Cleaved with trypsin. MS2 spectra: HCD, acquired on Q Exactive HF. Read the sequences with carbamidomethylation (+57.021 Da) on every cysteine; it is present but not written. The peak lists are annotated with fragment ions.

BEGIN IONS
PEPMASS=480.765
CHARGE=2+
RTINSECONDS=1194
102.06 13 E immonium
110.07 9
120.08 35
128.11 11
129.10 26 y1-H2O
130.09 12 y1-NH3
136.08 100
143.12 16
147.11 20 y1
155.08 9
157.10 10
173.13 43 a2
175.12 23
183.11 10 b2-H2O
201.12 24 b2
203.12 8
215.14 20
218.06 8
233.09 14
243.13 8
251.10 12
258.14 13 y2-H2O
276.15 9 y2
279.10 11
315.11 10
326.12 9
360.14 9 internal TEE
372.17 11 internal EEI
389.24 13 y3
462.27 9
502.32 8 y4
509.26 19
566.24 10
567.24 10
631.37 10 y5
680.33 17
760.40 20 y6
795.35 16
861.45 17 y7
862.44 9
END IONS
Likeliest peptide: VTEEIIEK
Certainty: 0.50
Lower-ranked matches: VTEEILEK, 0.50
Measured neutral mass: 959.515 Da